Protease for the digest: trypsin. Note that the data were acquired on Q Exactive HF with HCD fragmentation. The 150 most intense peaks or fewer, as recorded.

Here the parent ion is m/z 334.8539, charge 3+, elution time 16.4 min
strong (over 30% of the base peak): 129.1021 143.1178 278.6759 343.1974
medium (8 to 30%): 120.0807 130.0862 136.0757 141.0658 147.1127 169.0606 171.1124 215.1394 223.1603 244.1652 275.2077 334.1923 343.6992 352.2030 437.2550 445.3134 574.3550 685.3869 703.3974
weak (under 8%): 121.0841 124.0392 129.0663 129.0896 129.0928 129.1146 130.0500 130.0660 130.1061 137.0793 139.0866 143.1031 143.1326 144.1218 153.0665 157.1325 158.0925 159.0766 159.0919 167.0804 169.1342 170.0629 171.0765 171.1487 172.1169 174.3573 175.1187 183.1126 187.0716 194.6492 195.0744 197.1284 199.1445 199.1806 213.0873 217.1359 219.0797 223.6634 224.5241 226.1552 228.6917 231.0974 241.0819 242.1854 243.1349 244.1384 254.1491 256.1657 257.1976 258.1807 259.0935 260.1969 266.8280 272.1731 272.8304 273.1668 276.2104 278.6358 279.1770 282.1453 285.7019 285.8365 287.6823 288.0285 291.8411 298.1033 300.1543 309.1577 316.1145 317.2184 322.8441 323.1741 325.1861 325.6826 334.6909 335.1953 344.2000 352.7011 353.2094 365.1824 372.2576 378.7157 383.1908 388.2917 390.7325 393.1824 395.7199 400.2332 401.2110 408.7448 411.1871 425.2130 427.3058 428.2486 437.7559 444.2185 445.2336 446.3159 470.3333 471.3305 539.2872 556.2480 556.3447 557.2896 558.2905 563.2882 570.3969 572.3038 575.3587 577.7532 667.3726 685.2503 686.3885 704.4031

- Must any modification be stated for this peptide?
  No, there is none to report.

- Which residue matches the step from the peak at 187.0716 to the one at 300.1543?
  gap=113.0827; residue=leucine or isoleucine (L/I); residue mass=113.0841

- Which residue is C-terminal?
  Residue: lysine (K).

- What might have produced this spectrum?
  EGLEEGLKK
Assignment confidence: secure

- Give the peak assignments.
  {"129.1021": "y1-H2O+", "130.0862": "y1-NH3+", "143.1178": "int(GL-CO)", "144.1218": "int(GL-CO) 13C", "147.1127": "y1+", "159.0766": "a2+", "169.0606": "b2-H2O+", "170.0629": "b2-H2O+ 13C", "171.1124": "int(GL)", "172.1169": "int(GL) 13C", "187.0716": "b2+", "194.6492": "y3++", "215.1394": "int(LE-CO)", "223.1603": "y4++", "223.6634": "y4++ 13C", "231.0974": "int(EE-CO)", "241.0819": "int(EE-H2O)", "242.1854": "int(LK)", "243.1349": "int(LE)", "244.1384": "int(LE) 13C", "257.1976": "y2-H2O+", "258.1807": "y2-NH3+", "259.0935": "int(EE)", "272.8304": "y7+++", "273.1668": "y7+++ 13C", "275.2077": "y2+", "276.2104": "y2+ 13C", "278.6759": "y5-H2O++", "279.1770": "y5-H2O++ 13C", "282.1453": "b3-H2O+", "287.6823": "y5++", "291.8411": "y8+++", "298.1033": "int(EEG-H2O)", "300.1543": "b3+", "316.1145": "int(EEG)", "343.1974": "y6-H2O++", "343.6992": "y6-H2O++ 13C", "344.2000": "y6-H2O++ 13C2", "352.2030": "y6++", "352.7011": "y6++ 13C", "388.2917": "y3+", "400.2332": "y7-NH3++", "408.7448": "y7++", "411.1871": "b4-H2O+", "427.3058": "y4-H2O+", "428.2486": "y8-H2O++", "437.2550": "y8++", "437.7559": "y8++ 13C", "445.3134": "y4+", "446.3159": "y4+ 13C", "556.3447": "y5-H2O+", "574.3550": "y5+", "575.3587": "y5+ 13C", "685.3869": "y6-H2O+", "686.3885": "y6-H2O+ 13C", "703.3974": "y6+", "704.4031": "y6+ 13C"}